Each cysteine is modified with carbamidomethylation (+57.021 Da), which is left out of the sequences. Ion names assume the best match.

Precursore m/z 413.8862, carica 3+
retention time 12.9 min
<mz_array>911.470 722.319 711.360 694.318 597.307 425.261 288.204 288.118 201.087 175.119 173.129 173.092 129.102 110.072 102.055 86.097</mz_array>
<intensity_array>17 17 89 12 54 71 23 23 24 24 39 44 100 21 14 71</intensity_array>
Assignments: y1 +R = 175.12, y2 +I = 288.20, y3 +H = 425.26, y5 +GD = 597.31, y6 +N = 711.36, y8 +SI = 911.47, y6-NH3 = 694.32, internal-AE-CO = 173.09, internal-AE = 201.09, internal-AES = 288.12, immonium L/I = 86.10, immonium E = 102.06, immonium H = 110.07
Best match: KAESINGDHIR
Probability correct: 99%
PTMs: none; Formula: C51H86N18O18; Precursor mass error: +0.0 ppm; Cleavages seen: 6 of 10; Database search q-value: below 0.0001; From protein: Glutamate--tRNA ligase (gltX, A0A4Y4B246); Observed mass: 1238.637 Da

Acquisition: In terms of species, the sample is from Microbacterium sp. Shotgun proteomics of the bacterium Microbacterium sp. Viu2A exposed to 10 µM uranyl nitrate versus an unexposed control. Cells were sampled 30 min, 4 h and 24 h after exposure, and proteins were identified against a database derived from the strain's complete genome. The sample: strain: Viu2A. The digesting enzyme was trypsin. Instrument = Q Exactive HF.